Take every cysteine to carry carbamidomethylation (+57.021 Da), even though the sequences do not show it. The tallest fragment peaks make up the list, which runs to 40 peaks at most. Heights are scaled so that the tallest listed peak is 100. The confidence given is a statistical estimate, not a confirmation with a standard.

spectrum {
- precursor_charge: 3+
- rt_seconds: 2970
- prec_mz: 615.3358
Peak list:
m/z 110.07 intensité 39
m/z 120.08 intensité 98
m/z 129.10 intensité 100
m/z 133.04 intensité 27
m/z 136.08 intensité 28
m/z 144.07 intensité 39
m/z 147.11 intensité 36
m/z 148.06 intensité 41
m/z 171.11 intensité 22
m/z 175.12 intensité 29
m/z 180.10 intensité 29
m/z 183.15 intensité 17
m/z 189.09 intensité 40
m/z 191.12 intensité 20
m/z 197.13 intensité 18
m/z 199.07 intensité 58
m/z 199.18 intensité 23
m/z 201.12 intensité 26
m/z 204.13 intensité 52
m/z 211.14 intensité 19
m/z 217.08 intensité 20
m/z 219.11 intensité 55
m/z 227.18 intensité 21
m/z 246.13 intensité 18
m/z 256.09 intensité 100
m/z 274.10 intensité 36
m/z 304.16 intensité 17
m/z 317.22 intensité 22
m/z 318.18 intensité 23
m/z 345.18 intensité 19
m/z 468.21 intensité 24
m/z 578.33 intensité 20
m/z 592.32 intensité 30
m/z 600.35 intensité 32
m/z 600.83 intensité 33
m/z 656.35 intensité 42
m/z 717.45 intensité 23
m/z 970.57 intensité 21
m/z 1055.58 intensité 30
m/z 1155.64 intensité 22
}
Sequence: DTGVFAVVNSHSLSLLGK
Probability correct: 0.90
Elemental formula: C82H134N22O26; Precursor mass error: +0.9 ppm; Bonds covered: 7 of 17
Fragment ions:
  110.07 immonium H
  120.08 immonium F
  129.10 y1-H2O
  147.11 y1
  171.11 int AV
  189.09 a2
  191.12 int FA-CO
  199.07 b2-H2O
  199.18 int LL-CO
  201.12 int SL
  204.13 y2
  217.08 b2
  219.11 int FA
  227.18 int LL
  256.09 b3-H2O
  274.10 b3
  304.16 int GVF
  317.22 y3
  318.18 int VFA
  717.45 y7
  1055.58 y10

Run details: Sample details: run type: standard. How were the ions fragmented? By HCD. Sample: chemically synthesised peptides.